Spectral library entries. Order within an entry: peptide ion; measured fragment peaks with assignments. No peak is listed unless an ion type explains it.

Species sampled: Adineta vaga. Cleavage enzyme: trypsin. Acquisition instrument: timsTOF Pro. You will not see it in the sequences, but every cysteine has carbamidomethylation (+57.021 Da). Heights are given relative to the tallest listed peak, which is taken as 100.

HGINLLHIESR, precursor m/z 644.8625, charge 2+
262.151 3 y2
285.157 1 int GIN
290.161 3 b3-H2O
308.173 3 b3
393.224 2 b7 2+
398.239 1 int GINL
422.215 4 b4
504.282 4 y4
507.305 2 a5
535.301 7 b5
620.390 2 a6
624.311 3 y5-NH3
636.343 2 p-NH3 2+
641.336 16 y5
648.387 9 b6
754.418 11 y6
757.450 2 a7
785.440 3 b7
867.506 6 y7
898.529 4 b8
964.517 2 y8-NH3
981.548 15 y8
1027.556 1 b9
1094.627 8 y9
1134.627 1 y10-NH3
1151.652 22 y10
1288.715 100 p
ID confidence: confident, 99%

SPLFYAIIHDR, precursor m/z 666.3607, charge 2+
280.164 3 b3-H2O
290.150 4 y2
298.177 23 b3
366.178 2 int IHD
417.252 11 a4
424.225 3 int LFY
427.210 6 y3
445.247 16 b4
495.261 3 int LFYA
517.775 7 y8 2+
521.274 4 int PLFY
523.264 2 y4-NH3
540.291 39 y4
580.318 4 a5
608.315 9 b5
622.846 9 y10 2+
636.341 3 y5-NH3
653.374 56 y5
679.348 13 b6
707.389 6 y6-NH3
724.411 84 y6
870.454 5 y7-NH3
887.473 100 y7
1017.530 2 y8-NH3
1034.543 81 y8
1147.627 36 y9
1157.591 2 b10
1244.682 26 y10
1331.718 56 p
ID confidence: confident, 99%